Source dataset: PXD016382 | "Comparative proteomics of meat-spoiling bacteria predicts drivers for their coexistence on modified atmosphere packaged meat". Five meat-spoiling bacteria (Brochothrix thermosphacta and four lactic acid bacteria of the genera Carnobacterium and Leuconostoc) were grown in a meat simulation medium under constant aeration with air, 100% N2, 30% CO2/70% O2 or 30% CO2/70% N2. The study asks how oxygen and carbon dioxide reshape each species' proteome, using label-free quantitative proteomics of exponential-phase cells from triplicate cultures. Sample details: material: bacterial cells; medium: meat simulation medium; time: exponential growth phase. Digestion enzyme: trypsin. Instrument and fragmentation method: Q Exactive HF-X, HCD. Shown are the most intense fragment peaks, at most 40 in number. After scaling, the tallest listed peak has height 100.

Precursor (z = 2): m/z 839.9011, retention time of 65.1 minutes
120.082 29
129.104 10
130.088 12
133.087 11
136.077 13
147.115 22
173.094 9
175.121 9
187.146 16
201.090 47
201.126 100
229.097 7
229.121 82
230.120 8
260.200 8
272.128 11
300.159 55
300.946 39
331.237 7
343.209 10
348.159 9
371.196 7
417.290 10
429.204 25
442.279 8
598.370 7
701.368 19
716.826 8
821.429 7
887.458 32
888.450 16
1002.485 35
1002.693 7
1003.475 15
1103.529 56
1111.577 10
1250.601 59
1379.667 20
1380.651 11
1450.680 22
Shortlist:
#1 DIAEFTDWN[-17.0265]WSALK, 70%
#2 another sequence or form, 30%
Measured neutral mass: 1677.788 Da
Identified fragments: 201.126: a2+; 229.121: b2+; 1250.601: y10+; 1103.529: y9+; 300.159: b3+; 201.090: internal AE; 1002.485: y8+; 887.458: y7+; 120.082: imm(F); 429.204: b4+; 1450.680: y12+; 147.115: y1+; 701.368: y6+; 130.088: y1-NH3+; 129.104: y1-H2O+; 173.094: internal AE-CO; 348.159: internal AEF; 260.200: y2+; 331.237: y3+